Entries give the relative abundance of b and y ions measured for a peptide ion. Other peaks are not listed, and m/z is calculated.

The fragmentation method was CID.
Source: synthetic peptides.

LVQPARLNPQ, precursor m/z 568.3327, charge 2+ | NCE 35
213.160	11	b2
244.129	40	y2
314.182	1	y5++
333.208	1	b6++
341.218	36	b3
358.172	7	y3
398.227	2	y7++
438.271	1	b4
446.772	1	b8++
462.257	48	y8++
471.256	2	y4
495.298	5	b9++
509.308	1	b5
511.791	2	y9++
627.357	2	y5
665.409	3	b6
698.394	1	y6
778.493	8	b7
795.447	100	y7
892.536	46	b8
923.506	11	y8
989.589	1	b9
1022.574	1	y9

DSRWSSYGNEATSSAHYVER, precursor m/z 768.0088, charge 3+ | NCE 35
273.127	1	b4++
304.162	7	y2
352.180	17	y5++
359.167	8	b3
360.159	2	b6++
387.698	6	y6++
403.230	20	y3
431.214	8	y7++
441.691	2	b7++
470.201	2	b8++
474.730	20	y8++
525.254	19	y9++
527.223	9	b9++
545.247	9	b4
560.773	29	y10++
566.293	64	y4
591.744	24	b10++
625.294	9	y11++
627.263	16	b11++
632.279	20	b5
677.787	20	b12++
682.315	9	y12++
703.352	100	y5
710.826	15	y13++
719.311	18	b6
721.303	6	b13++
774.389	35	y6
792.358	9	y14++
800.337	2	b15++
835.874	11	y15++
861.421	64	y7
868.867	38	b16++
879.390	11	y16++
882.374	34	b7
939.396	26	b8
948.453	91	y8
950.398	43	b17++
972.430	18	y17++
999.932	22	b18++
1049.501	88	y9
1050.480	56	y18++
1053.438	23	b9
1064.454	43	b19++
1120.538	32	y10
1182.481	28	b10
1249.581	3	y11
1253.518	19	b11
1354.566	6	b12
1363.624	1	y12
1420.645	1	y13
1441.598	2	b13
1528.630	2	b14
1583.708	1	y14
1599.667	8	b15
1736.726	1	b16
1757.773	1	y16

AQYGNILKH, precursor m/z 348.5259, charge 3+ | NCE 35
156.077	6	y1
199.132	1	y3++
200.103	11	b2
284.172	1	y2
312.695	1	y5++
341.206	6	y6++
363.166	1	b3
397.256	2	y3
420.188	1	b4
422.737	100	y7++
444.751	3	b8++
486.767	3	y8++
510.340	1	y4
534.231	1	b5
624.383	1	y5
647.315	1	b6
681.404	1	y6
760.399	1	b7

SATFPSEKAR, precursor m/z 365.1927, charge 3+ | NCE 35
159.076	14	b2
175.119	1	y1
246.156	1	y2
260.124	2	b3
295.666	1	y5++
344.193	6	y6++
407.193	1	b4
417.727	11	y7++
460.230	1	b9++
468.251	100	y8++
503.294	1	y4
503.769	3	y9++
504.245	1	b5
591.277	1	b6
687.378	1	y6

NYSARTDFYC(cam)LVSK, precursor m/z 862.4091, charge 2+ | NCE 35
278.114	4	b2
333.213	13	y3
365.146	2	b3
436.183	5	b4
446.297	10	y4
478.217	5	b8++
516.247	3	y8++
559.749	5	b9++
566.771	3	y9++
592.284	9	b5
606.328	25	y5
639.764	37	b10++
680.340	13	y11++
693.331	6	b6
696.306	31	b11++
723.856	16	y12++
745.840	11	b12++
769.391	22	y6
789.356	16	b13++
805.388	14	y13++
808.358	86	b7
916.460	60	y7
955.427	35	b8
1031.487	6	y8
1118.490	43	b9
1132.534	9	y9
1278.521	39	b10
1288.635	2	y10
1359.673	1	y11
1391.605	47	b11
1446.705	7	y12
1490.673	100	b12
1577.705	24	b13

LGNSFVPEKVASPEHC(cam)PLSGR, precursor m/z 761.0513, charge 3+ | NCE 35
232.140	1	y2
265.158	1	y5++
285.156	2	b3
319.172	1	y3
345.174	1	y6++
372.188	2	b4
413.703	5	y7++
432.257	1	y4
478.224	1	y8++
519.256	2	b5
526.751	9	y9++
529.309	13	y5
536.295	1	b10++
570.267	5	y10++
605.785	1	y11++
615.330	1	b12++
618.325	5	b6
655.320	4	y12++
689.340	9	y6
715.377	1	b7
719.367	6	y13++
728.378	1	b14++
783.888	1	y14++
796.907	1	b15++
826.399	4	y7
832.415	100	y15++
844.420	1	b8
876.922	6	b16++
881.949	40	y16++
925.449	1	b17++
955.441	27	y8
955.483	27	y17++
972.515	1	b9
981.991	1	b18++
998.999	11	y18++
1025.507	1	b19++
1052.494	7	y9
1056.021	4	y19++
1071.583	2	b10
1084.531	4	y20++
1139.526	4	y10
1142.620	2	b11
1210.563	2	y11
1229.652	3	b12
1309.632	1	y12
1326.705	1	b13
1437.727	1	y13
1455.748	1	b14
1566.769	1	y14
1592.807	1	b15
1663.822	1	y15

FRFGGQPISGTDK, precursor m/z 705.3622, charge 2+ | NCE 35
262.140	12	y2
304.177	9	b2
310.666	1	y6++
347.177	1	b6++
359.193	1	y7++
363.187	6	y3
395.703	4	b7++
420.209	18	y4
423.222	1	y8++
451.245	2	b3
452.245	2	b8++
480.243	1	y10++
495.761	2	b9++
507.241	70	y5
508.267	16	b4
524.272	1	b10++
565.288	11	b5
574.796	2	b11++
620.325	5	y6
631.828	5	y12++
632.309	9	b12++
693.347	100	b6
717.378	50	y7
790.399	6	b7
845.436	2	y8
902.458	6	y9
903.484	100	b8
959.479	11	y10
990.516	23	b9
1047.537	14	b10
1106.548	29	y11
1148.585	18	b11
1263.612	48	b12